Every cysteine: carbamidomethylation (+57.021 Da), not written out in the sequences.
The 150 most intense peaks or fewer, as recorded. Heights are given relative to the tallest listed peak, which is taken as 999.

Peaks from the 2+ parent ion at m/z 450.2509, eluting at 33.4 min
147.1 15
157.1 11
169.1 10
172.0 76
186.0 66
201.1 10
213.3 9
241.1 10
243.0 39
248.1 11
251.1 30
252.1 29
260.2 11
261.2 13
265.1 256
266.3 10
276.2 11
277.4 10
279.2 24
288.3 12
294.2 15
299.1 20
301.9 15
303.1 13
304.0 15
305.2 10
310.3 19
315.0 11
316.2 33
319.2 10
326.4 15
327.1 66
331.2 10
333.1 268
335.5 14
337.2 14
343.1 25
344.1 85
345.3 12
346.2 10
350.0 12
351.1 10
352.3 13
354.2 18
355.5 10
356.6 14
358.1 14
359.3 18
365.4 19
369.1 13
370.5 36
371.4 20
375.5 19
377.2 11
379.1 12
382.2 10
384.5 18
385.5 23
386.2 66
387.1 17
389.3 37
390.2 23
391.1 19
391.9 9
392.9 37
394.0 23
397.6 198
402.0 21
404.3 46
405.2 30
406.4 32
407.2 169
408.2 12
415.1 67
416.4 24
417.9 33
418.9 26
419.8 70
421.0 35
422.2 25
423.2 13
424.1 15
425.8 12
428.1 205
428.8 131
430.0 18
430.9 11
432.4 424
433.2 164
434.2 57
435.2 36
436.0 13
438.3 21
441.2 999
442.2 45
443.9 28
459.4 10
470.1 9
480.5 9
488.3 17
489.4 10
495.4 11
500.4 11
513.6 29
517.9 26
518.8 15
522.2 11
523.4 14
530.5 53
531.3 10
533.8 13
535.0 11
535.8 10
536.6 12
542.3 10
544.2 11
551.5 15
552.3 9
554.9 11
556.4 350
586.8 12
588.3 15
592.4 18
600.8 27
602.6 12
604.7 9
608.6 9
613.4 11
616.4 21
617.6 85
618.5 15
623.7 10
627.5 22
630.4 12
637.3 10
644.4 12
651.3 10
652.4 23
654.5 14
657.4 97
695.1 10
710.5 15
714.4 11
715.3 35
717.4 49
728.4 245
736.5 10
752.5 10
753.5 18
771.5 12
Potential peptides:
1) (+43.01)-QATPGGVVK (90%)
Elemental formula: C38H66N12O13 | Calculated mass: 898.4872 Da | Bond coverage: 3 of 8 | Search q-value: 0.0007 | Protein match: Large ribosomal subunit protein uL14 (rplN, P12875) | Taxon: Bacillus subtilis | Neutral mass: 898.487 Da | Order taken from the database: P4-K9
Fragment ions:
556.4	y6
728.4	y8
657.4	y7
344.1	b3
172.0	b1
327.1	b3-NH3
243.0	b2
316.2	a3

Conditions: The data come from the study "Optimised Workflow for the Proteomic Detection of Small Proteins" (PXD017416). The sample derives from Bacillus subtilis subsp. subtilis str. 168. Conditions of this sample: strain: 168 trp+; material: cells; extract: Lys-C digest; method: LTQ Orbitrap Elite, CID. The experiment used CID for fragmentation. Fragments were measured at unit resolution, so match them within 0.5 m/z.